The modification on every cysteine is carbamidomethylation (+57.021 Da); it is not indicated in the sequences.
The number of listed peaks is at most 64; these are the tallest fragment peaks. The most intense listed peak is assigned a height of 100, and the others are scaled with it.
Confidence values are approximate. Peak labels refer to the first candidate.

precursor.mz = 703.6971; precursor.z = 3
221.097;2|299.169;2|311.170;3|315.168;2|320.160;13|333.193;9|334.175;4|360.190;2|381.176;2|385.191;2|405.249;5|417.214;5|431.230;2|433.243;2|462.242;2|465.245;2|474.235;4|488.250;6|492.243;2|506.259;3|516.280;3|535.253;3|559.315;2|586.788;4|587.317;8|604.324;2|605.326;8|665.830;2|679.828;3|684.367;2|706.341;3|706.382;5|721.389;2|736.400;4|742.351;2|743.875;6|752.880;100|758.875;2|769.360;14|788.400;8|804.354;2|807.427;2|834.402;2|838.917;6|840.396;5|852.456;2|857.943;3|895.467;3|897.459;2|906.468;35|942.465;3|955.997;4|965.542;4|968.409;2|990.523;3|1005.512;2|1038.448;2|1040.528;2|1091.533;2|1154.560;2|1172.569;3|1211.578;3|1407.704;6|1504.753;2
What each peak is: 315.168 int(NSL), 320.160 b3, 333.193 y2, 334.175 int(GYL), 385.191 y6 2+, 405.249 a4, 433.243 b4, 465.245 int(PPVGN), 516.280 b5-H2O, 535.253 y4, 587.317 b6-H2O, 605.326 b6, 684.367 b7-H2O, 743.875 y14-H2O 2+, 752.880 y14 2+, 769.360 y6, 788.400 y15 2+, 838.917 y16 2+, 840.396 y7, 895.467 y17 2+, 1005.512 y19 2+, 1040.528 y9, 1154.560 y10, 1211.578 y11, 1407.704 y13, 1504.753 y14
Assignment: VGYLTAPPVGNSLAPHSDWK (prob. 99%)
Mods: none; Monoisotopic mass: 2108.0691 Da; Explained intensity: 61%; Cleavages seen: 13 of 19; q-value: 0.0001

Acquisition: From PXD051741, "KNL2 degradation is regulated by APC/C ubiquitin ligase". Derived from Arabidopsis thaliana. Sample details: extract: IgG bead affinity purification, in-gel tryptic digest. The protein sample was treated with trypsin for digestion. The instrument was maXis.